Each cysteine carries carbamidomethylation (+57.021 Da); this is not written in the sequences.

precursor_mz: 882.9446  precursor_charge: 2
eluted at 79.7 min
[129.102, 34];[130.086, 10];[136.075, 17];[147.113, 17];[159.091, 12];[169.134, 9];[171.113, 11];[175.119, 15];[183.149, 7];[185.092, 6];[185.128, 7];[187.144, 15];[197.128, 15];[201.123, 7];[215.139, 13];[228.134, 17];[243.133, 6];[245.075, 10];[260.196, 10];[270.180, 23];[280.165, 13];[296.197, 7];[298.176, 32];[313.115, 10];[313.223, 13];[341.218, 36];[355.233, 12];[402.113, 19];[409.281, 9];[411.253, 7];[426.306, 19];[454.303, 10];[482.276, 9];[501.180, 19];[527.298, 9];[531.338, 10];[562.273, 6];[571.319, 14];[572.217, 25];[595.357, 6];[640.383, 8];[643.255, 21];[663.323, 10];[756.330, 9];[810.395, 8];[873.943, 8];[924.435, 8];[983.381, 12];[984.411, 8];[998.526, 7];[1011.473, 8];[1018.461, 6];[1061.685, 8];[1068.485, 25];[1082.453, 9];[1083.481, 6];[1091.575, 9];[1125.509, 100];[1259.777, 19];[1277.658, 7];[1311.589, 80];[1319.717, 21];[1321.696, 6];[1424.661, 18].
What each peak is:
175.119 y1
562.273 y4
663.323 y5
810.395 y6
924.435 y7
1011.473 y8
1068.485 y9
1125.509 y10
1311.589 y11
1424.661 y12
171.113 b2
270.180 b3
341.218 b4
454.303 b5
640.383 b6
313.223 a4
426.306 a5
873.943 parent-H2O++
228.134 GVA internal
159.091 imm W
Rank 1: LGVALWGGSNFTQQMR
Certainty: firm, 99%
Could also be: n/a
Mods: none
Theoretical neutral mass: 1763.8777 Da
Precursor error: -1.7 ppm
Intensity explained: 45%
Protein: Eukaryotic translation initiation factor 3 subunit B (A0A7M7GFP2)
Residues: 231-246
Residues the ladder does not order: L1-G2, Q13-M15

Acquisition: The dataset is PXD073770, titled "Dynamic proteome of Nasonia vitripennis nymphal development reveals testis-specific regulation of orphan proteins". The specimen is from Nasonia vitripennis. The proteins were cleaved with trypsin. Analysis was carried out on Q Exactive HF.